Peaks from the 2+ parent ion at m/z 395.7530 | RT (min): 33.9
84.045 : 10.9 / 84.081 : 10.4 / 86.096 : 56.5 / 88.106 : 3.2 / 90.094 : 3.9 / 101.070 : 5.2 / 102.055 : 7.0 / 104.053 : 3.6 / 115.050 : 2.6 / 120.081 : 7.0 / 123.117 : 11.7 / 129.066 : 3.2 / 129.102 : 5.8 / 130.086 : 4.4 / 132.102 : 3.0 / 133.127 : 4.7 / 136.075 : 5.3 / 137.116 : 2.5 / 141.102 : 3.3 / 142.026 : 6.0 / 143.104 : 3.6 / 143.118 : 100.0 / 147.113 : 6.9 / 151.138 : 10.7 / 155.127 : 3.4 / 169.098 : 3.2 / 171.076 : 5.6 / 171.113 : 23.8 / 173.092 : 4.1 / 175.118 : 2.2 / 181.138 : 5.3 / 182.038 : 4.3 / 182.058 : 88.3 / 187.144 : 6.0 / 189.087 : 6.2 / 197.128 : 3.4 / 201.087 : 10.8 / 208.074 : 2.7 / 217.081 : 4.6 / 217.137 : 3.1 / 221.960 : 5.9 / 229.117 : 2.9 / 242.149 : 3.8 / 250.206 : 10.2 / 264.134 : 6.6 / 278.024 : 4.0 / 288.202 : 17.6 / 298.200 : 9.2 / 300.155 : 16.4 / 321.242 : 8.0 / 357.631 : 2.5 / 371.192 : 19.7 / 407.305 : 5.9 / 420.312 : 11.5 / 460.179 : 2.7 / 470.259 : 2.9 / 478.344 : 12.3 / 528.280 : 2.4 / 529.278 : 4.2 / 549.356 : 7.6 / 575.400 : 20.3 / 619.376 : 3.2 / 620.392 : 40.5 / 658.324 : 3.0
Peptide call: GLAEVAVK[Label:2H(4)] (0.99)
Modified residues: a SILAC label on K8
Formula: C35H59[2H]4N9O11
Calculated monoisotopic mass: 789.4898 Da
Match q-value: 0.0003
Protein match: Nucleolar complex protein 3 homolog (NOC3L, Q8WTT2)
Protein positions: 337-344
Order not shown by the fragments: G1-L2
Peaks accounted for: 151.138 -> y1, 250.206 -> y2, 321.242 -> y3, 420.312 -> y4, 549.356 -> y5, 620.392 -> y6, 171.113 -> b2, 242.149 -> b3, 371.192 -> b4, 470.259 -> b5, 133.127 -> y1-18, 143.118 -> a2, 173.092 -> int. AE-28, 201.087 -> int. AE, 229.117 -> int. EV, 300.155 -> int. AEV, 84.045 -> imm. E-18, 86.096 -> imm. L/I, 102.055 -> imm. E

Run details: Derived from Homo sapiens. SILAC HAP1 lysates (RIPA, 500 mM NaCl, sonication) pooled 1:1:1, acetone precipitated, trypsin digested; diGly antibody or TiO2 enrichment, SCX fractionation, StageTips; nanoLC C18 55 cm, DDA top15 HCD on Orbitrap. Sample details: strain: HAP1; material: cells; dose: 5 µM; time: 4 hours; extract: diGly (ubiquitin remnant) peptide enrichment. Peptides were generated by digestion with trypsin. Acquired on Q Exactive Plus with HCD.